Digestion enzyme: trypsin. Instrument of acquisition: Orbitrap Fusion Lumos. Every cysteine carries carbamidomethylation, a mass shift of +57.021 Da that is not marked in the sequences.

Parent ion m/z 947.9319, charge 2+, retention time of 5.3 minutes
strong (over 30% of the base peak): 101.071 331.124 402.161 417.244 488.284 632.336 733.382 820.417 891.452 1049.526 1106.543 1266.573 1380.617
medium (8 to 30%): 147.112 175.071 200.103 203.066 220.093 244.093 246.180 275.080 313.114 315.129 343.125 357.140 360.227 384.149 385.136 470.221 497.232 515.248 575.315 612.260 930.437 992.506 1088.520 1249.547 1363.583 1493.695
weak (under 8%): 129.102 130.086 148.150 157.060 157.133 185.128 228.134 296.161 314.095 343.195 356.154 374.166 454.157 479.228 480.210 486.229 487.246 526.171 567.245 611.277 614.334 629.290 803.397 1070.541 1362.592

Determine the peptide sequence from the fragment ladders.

Converting the precursor at m/z 947.9319 (2+) to neutral mass gives 1893.849 Da.

y series from the C-terminal end, starting value H2O + H+ (19.018):
y1 147.112: +128.094 = K
y2 246.180: +99.068 = V
y3 360.227: +114.047 = N
y4 417.244: +57.017 = G
y5 488.284: +71.040 = A
y6 575.315: +87.031 = S
y7 632.336: +57.021 = G
y8 733.382: +101.046 = T
y9 820.417: +87.035 = S
y10 891.452: +71.035 = A
y11 992.506: +101.054 = T
y12 1049.526: +57.020 = G
y13 1106.543: +57.017 = G
y14 1266.573: +160.030 = C(+57.02)
y15 1380.617: +114.044 = N
y16 1493.695: +113.078 = L/I
Step from the last y ion to MH+: 401.16 = an unassigned stretch

b fragments, read from the N-terminus, starting with one proton (1.007):
b2 203.066: +202.059 = a gap (could be A + M, or D + S, in either order)
b3 331.124: +128.058 = Q
b4 402.161: +71.037 = A
b5 515.248: +113.087 = L/I
b6 629.290: +114.042 = N

What the steps support is [gap 202.059]QALNCGGTASTGSAGNVK; they leave the rest open. I and L are not distinguished.

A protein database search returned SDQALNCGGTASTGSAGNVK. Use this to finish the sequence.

SD accounts for the 202.059 gap (calc. 202.059).
Peptide mass: 1893.849 Da (calculated).

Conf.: near certain, 99%
Interpreted peaks: 101.071 imm Q, 129.102 y1-H2O, 130.086 y1-NH3, 147.112 y1, 157.133 AL-CO internal, 175.071 a2, 185.128 AL internal, 200.103 QA internal, 203.066 b2, 228.134 LN internal, 244.093 DQ internal, 246.180 y2, 275.080 NC internal, 313.114 b3-H2O, 314.095 b3-NH3, 315.129 DQA internal, 331.124 b3, 343.195 y3-NH3, 360.227 y3, 374.166 a4, 384.149 b4-H2O, 385.136 b4-NH3, 402.161 b4, 417.244 y4, 488.284 y5, 497.232 b5-H2O, 515.248 b5, 575.315 y6, 611.277 b6-H2O, 612.260 b6-NH3, 614.334 y7-H2O, 629.290 b6, 632.336 y7, 733.382 y8, 803.397 y9-NH3, 820.417 y9, 891.452 y10, 992.506 y11, 1049.526 y12, 1088.520 y13-H2O, 1106.543 y13, 1249.547 y14-NH3, 1266.573 y14, 1362.592 y15-H2O, 1363.583 y15-NH3, 1380.617 y15, 1493.695 y16